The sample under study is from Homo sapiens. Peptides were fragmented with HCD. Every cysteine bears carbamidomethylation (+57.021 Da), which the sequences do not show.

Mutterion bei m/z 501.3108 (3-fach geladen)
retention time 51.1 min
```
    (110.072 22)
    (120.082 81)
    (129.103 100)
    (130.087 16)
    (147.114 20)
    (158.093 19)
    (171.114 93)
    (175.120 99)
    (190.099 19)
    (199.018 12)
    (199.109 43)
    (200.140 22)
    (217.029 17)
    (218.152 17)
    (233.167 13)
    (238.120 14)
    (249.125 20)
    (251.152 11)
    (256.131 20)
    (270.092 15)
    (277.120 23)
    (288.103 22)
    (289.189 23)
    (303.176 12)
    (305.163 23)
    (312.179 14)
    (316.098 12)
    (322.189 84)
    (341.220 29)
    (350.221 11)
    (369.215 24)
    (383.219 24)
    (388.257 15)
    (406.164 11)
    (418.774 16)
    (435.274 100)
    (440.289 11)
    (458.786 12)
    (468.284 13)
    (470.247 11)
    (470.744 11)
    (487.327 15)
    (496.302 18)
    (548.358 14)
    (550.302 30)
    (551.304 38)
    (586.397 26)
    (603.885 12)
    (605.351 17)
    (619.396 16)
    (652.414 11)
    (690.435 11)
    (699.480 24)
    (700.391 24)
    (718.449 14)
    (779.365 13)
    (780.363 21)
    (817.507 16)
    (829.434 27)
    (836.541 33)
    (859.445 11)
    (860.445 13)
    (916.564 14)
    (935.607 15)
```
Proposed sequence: PTPTGLVHLVVVAAK (prob. 98%)
Formula: C70H120N18O18
Theoretical neutral mass: 1500.9028 Da
Error: +5.2 ppm
Cleavages seen: 11 of 14
Source protein: Uncharacterized protein KIAA2013 (KIAA2013, Q8IYS2)
Organism: Homo sapiens
Observed mass: 1500.911 Da
Fragment assignments: 129.103 (y1-H2O); 435.274 (y13³⁺); 171.114 (a2); 199.109 (b2); 836.541 (y8); 341.220 (int VVAA); 586.397 (y6); 699.480 (y7); 369.215 (int PTGL); 289.189 (y3); 200.140 (y2-H2O); 110.072 (Imm-H); 147.114 (y1); 256.131 (int PTG); 218.152 (y2); 130.087 (y1-NH3); 418.774 (y8²⁺); 487.327 (y5); 935.607 (y9); 388.257 (y4); 238.120 (int PTG-H2O); 468.284 (int PTGLV); 603.885 (y12²⁺); 652.414 (y13²⁺); 350.221 (int LVH)